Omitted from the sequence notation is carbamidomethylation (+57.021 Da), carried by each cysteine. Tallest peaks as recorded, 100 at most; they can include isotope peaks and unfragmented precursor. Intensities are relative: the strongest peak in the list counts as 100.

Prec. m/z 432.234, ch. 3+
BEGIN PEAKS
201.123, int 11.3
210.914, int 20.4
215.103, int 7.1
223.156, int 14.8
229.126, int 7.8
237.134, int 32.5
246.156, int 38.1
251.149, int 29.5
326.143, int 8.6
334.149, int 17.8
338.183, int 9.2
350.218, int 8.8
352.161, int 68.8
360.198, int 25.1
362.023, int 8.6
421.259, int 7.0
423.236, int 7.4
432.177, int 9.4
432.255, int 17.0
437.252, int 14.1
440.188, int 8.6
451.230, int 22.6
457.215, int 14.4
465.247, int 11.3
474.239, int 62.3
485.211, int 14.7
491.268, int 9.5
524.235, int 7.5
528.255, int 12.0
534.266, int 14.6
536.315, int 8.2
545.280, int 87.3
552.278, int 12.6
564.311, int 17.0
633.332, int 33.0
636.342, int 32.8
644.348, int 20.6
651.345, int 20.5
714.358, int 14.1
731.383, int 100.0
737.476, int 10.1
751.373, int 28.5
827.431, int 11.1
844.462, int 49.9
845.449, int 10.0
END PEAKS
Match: VDVHLSVANNAR [99%]
Mods: none | Elemental formula: C54H91N19O18 | Calculated mass: 1293.6789 Da | Matched intensity: 78% | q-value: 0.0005 | Measured neutral mass: 1293.680 Da | Residues the ladder does not order: V1-D2, A11-R12
Assigned peaks: 246.156: y2, 360.198: y3, 474.239: y4, 545.280: y5, 644.348: y6, 731.383: y7, 844.462: y8, 491.268: y9^2, 215.103: b2, 451.230: b4, 564.311: b5, 651.345: b6, 229.126: y2-NH3, 457.215: y4-NH3, 528.255: y5-NH3, 714.358: y7-NH3, 827.431: y8-NH3, 633.332: b6-H2O, 552.278: b11-NH3^2, 423.236: a4, 201.123: internal LS, 223.156: internal HL-CO, 237.134: internal VH, 251.149: internal HL, 338.183: internal HLS, 350.218: internal VHL, 352.161: internal DVH, 437.252: internal VHLS, 465.247: internal DVHL

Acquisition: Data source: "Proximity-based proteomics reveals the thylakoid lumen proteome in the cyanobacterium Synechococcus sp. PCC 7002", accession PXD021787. Species in the dataset: Synechococcus sp. and Picosynechococcus sp. PCC 7002. Sample details: strain: PCC 7002; material: cells; medium: A+ medium, 37 °C, continuous light; treatment: biotin-phenol 2.5 mM 30 min then H2O2 10 mM 1 min (APEX2 labelling); extract: streptavidin enrichment of biotinylated proteins, on-bead trypsin digest. Peptides were produced with trypsin as the protease. Instrument: Q Exactive HF-X. Fragments with a clear isotope pattern were recalculated as singly charged ions.